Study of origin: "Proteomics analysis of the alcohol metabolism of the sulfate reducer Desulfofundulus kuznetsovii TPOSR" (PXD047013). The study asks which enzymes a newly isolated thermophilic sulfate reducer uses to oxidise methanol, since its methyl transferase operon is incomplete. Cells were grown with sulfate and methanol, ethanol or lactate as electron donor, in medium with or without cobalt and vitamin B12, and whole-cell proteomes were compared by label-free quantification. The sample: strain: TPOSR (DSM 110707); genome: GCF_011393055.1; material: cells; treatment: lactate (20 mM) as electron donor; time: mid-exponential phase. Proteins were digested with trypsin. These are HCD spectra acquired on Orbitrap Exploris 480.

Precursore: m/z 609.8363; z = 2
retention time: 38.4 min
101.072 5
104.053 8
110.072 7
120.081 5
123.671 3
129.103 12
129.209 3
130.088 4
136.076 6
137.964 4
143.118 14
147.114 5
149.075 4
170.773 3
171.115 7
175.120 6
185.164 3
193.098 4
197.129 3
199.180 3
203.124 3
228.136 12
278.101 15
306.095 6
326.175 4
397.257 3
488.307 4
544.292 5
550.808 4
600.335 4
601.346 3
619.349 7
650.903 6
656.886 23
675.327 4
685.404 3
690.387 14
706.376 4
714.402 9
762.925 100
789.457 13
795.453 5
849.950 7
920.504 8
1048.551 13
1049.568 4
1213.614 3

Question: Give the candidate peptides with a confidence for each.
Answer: GLGAMVAMELVK
Confidence: confident

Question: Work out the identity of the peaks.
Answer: 104.053 = immonium M, 129.103 = y1-H2O, 130.088 = y1-NH3, 143.118 = a2, 147.114 = y1, 171.115 = b2, 228.136 = b3, 488.307 = y4, 601.346 = y5-H2O, 619.349 = y5, 690.387 = y6, 789.457 = y7, 920.504 = y8, 1048.551 = y10

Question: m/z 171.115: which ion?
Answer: The identity of the m/z 171.115 peak is b2: the first 2 residues (GL), charge 1+.

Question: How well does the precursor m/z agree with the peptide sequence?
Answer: The theoretical m/z is 609.8329, which gives an error of +5.6 ppm.